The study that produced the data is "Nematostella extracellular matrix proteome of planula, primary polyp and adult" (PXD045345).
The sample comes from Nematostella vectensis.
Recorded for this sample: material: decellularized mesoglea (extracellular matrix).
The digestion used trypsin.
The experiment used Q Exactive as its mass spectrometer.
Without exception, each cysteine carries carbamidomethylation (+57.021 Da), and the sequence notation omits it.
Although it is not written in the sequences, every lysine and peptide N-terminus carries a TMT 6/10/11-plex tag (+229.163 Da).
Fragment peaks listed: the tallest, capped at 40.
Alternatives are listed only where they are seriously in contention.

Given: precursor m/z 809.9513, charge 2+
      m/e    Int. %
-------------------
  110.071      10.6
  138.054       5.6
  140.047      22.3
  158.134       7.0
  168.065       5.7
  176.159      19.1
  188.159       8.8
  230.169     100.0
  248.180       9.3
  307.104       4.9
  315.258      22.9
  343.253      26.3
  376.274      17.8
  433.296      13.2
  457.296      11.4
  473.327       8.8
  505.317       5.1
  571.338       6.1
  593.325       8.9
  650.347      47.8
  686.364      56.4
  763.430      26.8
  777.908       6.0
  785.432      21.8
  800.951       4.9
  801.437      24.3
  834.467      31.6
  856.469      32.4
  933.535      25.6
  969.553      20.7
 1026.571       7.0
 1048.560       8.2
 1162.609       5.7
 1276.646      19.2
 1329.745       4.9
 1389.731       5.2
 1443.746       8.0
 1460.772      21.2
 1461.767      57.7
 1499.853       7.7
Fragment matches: {"cleaved tag": 230.169, "b4": 686.364, "y4": 650.347, "b6": 856.469, "y6": 834.467, "y5": 763.430, "b1": 343.253, "y7": 933.535, "parent-NH3 2+": 801.437, "a1": 315.258, "b5": 785.432, "b7": 969.553, "y10": 1276.646, "y1": 376.274, "y2": 433.296, "b2": 457.296, "y3": 593.325, "y8": 1048.560, "b8": 1026.571, "b3": 571.338, "y9": 1162.609, "parent-H2O 2+": 800.951}
Proposed peptide: INNDVAIGCGK
Conf.: very strong, 99%
Modified residues: only the fixed ones; Molecular formula: C63[13C]8H121N17[15N]2O21S; Calculated mass: 1617.8914 Da; Precursor mass error: -2.1 ppm; Explained intensity: 71%; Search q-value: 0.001; Observed mass: 1617.888 Da; Specificity: one end was not made by the enzyme